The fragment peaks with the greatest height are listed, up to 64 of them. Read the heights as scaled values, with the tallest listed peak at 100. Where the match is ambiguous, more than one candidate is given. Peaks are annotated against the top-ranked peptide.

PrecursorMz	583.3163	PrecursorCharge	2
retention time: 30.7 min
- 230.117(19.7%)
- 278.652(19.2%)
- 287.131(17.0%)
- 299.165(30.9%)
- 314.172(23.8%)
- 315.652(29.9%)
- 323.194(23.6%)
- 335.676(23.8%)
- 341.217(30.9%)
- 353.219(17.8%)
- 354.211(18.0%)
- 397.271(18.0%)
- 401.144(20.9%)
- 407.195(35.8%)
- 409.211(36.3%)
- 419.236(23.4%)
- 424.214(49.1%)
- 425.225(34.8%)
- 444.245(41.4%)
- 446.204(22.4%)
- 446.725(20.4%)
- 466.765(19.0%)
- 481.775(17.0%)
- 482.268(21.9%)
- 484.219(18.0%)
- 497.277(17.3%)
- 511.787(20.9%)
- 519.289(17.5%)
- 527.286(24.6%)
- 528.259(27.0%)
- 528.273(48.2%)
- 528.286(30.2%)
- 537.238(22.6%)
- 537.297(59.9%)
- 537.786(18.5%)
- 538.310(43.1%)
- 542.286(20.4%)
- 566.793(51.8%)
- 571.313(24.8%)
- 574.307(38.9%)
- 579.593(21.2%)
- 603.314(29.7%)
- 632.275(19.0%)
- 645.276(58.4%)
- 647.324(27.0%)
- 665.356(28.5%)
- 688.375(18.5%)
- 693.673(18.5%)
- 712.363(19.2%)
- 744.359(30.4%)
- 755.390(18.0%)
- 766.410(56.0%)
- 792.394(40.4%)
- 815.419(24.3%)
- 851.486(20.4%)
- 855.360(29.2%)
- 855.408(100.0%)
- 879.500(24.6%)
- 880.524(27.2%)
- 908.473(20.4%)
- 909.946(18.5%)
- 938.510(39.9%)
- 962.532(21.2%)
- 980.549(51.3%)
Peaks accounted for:
ion	m/z
y3 +YNK	424.214
y4 +I	537.297
y5 +Q	665.356
y6 +T	766.410
y7 +L	879.500
y8 +T	980.549
b3 +GQT	287.131
y3-NH3	407.195
y4-H2O	519.289
y8-H2O	962.532
y8-H2O 2+	481.775
y8-NH3 2+	482.268
p-H2O 2+	574.307
Proposed sequence: GQTLTQIYNK
How sure: near certain, 99%
Close rivals: nothing close
Modified residues: none
Formula: C51H84N14O17
Bonds covered: 6 of 9
Species: Phocaeicola dorei

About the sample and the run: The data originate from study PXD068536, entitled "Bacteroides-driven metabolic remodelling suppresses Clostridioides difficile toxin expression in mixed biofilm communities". Organism of origin: Phocaeicola dorei CL02T00C15. Biofilms in SAB+ medium under anaerobic conditions; tryptic digestion; label-free nanoLC (C18 PepSep) coupled to timsTOF Pro in DDA-PASEF mode. Sample details: strain: CL02T00C15; medium: SAB+ broth. The digest was prepared with trypsin. Note that the instrument was timsTOF Pro.